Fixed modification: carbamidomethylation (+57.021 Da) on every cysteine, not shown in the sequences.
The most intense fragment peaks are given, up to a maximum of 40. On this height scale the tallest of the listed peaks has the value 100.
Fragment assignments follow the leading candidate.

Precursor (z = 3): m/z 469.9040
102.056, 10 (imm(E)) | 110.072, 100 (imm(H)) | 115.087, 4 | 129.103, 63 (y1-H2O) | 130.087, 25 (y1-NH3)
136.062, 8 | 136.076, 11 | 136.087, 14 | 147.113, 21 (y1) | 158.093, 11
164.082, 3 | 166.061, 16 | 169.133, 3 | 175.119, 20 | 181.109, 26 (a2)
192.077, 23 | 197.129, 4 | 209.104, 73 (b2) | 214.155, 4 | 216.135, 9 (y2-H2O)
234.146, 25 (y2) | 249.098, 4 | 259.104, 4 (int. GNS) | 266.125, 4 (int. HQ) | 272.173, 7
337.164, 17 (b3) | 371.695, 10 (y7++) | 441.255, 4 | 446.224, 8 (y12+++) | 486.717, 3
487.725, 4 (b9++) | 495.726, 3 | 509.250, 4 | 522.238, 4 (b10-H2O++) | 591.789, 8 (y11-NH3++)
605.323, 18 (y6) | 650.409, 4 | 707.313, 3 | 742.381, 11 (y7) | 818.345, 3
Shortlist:
1) AHQLSEHGNSLSK (0.99)
Intensity explained: 74%
Bond coverage: 8 of 12
Protein match: RING-type E3 ubiquitin transferase (NCU02203, Q7S469)
Location: 336-348
Species: Neurospora crassa
Stretches of unproven order: L4-E6, G8-N9, S10-L11

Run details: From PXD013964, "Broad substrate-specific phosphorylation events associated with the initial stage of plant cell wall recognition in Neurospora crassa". The specimen is from Neurospora crassa. Recorded for this sample: strain: FGSC 2489; genotype: wild type; medium: Vogel's salts, pre-grown on 2% sucrose; treatment: D-galacturonic acid + L-rhamnose; dose: 1 mM each; time: 2 minute. Digest: trypsin. Acquisition was done on Q Exactive.